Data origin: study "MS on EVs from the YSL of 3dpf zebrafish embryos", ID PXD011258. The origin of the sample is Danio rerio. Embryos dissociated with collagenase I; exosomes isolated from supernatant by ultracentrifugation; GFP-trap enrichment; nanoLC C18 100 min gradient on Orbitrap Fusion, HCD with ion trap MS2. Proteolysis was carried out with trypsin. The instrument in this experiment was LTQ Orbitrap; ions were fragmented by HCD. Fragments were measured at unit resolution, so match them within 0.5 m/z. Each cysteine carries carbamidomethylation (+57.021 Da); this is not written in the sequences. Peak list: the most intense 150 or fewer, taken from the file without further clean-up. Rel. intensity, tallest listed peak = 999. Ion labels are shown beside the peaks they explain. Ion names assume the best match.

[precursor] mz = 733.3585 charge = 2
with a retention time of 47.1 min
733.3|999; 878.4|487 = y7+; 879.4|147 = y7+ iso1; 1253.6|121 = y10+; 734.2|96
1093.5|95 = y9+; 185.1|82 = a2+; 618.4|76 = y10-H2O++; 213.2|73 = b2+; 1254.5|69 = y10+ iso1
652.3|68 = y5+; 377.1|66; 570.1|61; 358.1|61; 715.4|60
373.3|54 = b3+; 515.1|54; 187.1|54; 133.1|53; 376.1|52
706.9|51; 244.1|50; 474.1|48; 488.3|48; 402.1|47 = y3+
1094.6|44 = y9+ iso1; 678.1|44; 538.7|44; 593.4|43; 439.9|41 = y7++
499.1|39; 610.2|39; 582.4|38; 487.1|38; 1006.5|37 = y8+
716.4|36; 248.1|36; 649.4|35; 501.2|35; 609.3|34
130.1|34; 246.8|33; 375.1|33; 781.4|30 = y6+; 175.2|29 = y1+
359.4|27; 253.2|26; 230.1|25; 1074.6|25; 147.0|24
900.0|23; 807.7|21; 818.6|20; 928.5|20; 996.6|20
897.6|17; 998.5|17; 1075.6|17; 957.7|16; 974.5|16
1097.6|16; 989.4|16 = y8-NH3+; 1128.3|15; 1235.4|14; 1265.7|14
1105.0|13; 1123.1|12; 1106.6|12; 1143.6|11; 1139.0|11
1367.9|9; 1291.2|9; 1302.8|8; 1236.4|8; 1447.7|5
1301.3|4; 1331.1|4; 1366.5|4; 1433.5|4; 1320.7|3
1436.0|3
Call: VICSQPESYNLR
Reliability: firm, 99%
Other candidates: none
Modified residues: only the fixed ones | Calculated mass: 1464.7031 Da | Mass error: -0.5 ppm | Explained intensity: 35% | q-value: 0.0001 | Source protein: Tyrosinase (tyr, A0A8M1PAD4) | Taxon: Danio rerio | Neutral mass: 1464.702 Da | Order not shown by the fragments: V1-I2, S8-Y9, N10-L11